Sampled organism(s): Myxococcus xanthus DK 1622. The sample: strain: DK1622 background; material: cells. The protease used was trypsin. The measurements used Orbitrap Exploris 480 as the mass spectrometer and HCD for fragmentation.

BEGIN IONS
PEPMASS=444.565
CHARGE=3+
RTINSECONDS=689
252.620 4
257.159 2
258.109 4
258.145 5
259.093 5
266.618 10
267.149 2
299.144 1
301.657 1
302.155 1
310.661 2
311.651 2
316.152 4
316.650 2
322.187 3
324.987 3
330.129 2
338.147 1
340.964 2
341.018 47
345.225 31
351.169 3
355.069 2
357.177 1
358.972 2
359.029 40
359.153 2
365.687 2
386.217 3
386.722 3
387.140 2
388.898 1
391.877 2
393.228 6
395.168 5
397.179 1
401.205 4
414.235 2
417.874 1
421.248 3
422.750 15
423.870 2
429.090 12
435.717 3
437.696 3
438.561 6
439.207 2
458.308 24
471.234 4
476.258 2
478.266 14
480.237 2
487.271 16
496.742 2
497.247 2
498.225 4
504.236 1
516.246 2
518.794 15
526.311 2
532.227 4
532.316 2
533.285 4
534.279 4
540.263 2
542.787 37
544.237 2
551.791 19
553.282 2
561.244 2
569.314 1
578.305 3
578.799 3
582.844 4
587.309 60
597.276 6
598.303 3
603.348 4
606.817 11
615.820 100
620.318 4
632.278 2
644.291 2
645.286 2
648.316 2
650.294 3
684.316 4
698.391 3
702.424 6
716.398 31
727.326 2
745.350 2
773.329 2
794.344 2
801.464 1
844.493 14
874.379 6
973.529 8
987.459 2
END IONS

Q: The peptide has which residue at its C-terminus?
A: R, that is, arginine.

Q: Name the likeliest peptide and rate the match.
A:
- TGAEEKEELVAR, probability 99%

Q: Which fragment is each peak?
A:
* 258.109 = internal GAE
* 258.145 = internal EK
* 259.093 = internal EE
* 330.129 = internal AEE
* 345.225 = y3+
* 359.153 = b4+
* 391.877 = y10+++
* 414.235 = y7-NH3++
* 422.750 = y7++
* 437.696 = b8++
* 438.561 = precursor-H2O+++
* 458.308 = y4+
* 478.266 = y8-H2O++
* 487.271 = y8++
* 542.787 = y9-H2O++
* 551.791 = y9++
* 578.305 = y10-H2O++
* 578.799 = y10-NH3++
* 587.309 = y10++
* 606.817 = y11-H2O++
* 615.820 = y11++
* 698.391 = y6-H2O+
* 716.398 = y6+
* 727.326 = b7-H2O+
* 745.350 = b7+
* 844.493 = y7+
* 874.379 = b8+
* 973.529 = y8+
* 987.459 = b9+
Probable second peptide in the scan: AEHGPSASGM(+15.99)AFR (3+), giving y2+ 322.187, b3+ 338.147, b4+ 395.168, y4+ 540.263, b7+ 650.294, y6+ 684.316, b9+ 794.344